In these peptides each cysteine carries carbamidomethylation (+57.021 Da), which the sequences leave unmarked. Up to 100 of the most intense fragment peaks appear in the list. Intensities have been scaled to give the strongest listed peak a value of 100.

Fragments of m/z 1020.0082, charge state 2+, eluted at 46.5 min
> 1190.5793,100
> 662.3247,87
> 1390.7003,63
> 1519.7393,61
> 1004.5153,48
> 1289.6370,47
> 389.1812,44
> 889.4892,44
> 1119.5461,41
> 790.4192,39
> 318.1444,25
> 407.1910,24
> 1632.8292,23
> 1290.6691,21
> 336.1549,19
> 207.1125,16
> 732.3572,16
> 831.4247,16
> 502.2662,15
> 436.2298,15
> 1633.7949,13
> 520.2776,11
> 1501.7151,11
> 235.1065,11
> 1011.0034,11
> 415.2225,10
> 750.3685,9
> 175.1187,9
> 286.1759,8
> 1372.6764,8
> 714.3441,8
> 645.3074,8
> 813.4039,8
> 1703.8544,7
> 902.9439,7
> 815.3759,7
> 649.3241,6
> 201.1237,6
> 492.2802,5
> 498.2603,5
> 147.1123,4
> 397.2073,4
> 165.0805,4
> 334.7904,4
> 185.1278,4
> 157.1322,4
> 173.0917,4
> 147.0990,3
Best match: SFTALETVADDVKPENFR
Confidence in the match: secure
Formula: C90H139N23O31; Theoretical neutral mass: 2038.0007 Da; Precursor mass error: +0.5 ppm; Explained intensity: 91%; Cleavages seen: 14 of 17; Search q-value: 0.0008; Neutral mass: 2038.002 Da; Stretches of unproven order: S1-F2, P14-E15, N16-F17
Annotated peaks:
1190.5793  y10
662.3247  y5
1390.7003  y12
1519.7393  y13
1004.5153  y8
1289.6370  y11
389.1812  b4-H2O
889.4892  y7
1119.5461  y9
790.4192  y6
318.1444  b3-H2O
407.1910  b4
1632.8292  y14
336.1549  b3
207.1125  a2
732.3572  b7-H2O
831.4247  b8-H2O
502.2662  b5-H2O
436.2298  y3
520.2776  b5
1501.7151  y13-H2O
235.1065  b2
1011.0034  prec-H2O 2+
750.3685  b7
175.1187  y1
286.1759  int TAL
1372.6764  y12-H2O
645.3074  y5-NH3
1703.8544  y15
902.9439  y16 2+
649.3241  b6
201.1237  int TV
492.2802  a5
185.1278  int AL
157.1322  int AL-CO
173.0917  int TA

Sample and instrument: Species in the dataset: Anaerostipes caccae and Pseudoramibacter alactolyticus. Mid-exponential cell pellets lysed by bead beating in deoxycholate/B-PER, TCA precipitation, reduction/alkylation, trypsin digestion, C18 tip cleanup; label-free nanoLC-MS/MS on Q Exactive, C18, positive mode, Top10 DDA. Conditions of this sample: material: cells; time: mid-exponential phase. Enzyme used for proteolysis: trypsin. Instrument and fragmentation method: Q Exactive, HCD.